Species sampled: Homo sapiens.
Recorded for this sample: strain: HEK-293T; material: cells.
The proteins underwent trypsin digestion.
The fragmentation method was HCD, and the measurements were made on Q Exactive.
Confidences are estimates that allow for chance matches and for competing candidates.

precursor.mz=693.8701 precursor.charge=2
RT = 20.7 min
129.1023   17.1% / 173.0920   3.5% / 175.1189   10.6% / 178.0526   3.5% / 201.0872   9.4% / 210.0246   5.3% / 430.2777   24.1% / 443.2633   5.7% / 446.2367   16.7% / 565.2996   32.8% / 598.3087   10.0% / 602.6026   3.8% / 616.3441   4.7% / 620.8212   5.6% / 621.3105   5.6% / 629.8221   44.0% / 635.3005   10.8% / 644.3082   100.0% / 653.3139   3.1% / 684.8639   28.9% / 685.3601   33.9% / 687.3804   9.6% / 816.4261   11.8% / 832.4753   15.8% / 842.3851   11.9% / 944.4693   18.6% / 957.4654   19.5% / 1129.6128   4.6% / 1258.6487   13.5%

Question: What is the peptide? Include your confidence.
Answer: {"KQ[+0.9840]GKQEAADAALR": 0.99}

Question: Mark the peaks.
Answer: {"175.12": "y1", "430.28": "y4", "616.34": "y6", "687.38": "y7", "816.43": "y8", "944.47": "y9", "1129.61": "y11", "565.30": "y11(2+)", "1258.65": "y12", "629.82": "y12(2+)", "443.26": "b4", "957.47": "b9", "620.82": "y12-H2O(2+)", "621.31": "y12-NH3(2+)", "598.31": "b12-NH3(2+)", "684.86": "precursor-H2O(2+)", "685.36": "precursor-NH3(2+)", "173.09": "int. EA-CO", "201.09": "int. EA"}

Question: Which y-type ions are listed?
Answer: y1, y4, y6, y7, y8, y9, y11 and y12.

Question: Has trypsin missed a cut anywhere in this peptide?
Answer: 2, C-terminal to K1 and K4.

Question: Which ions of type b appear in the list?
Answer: b4 and b9.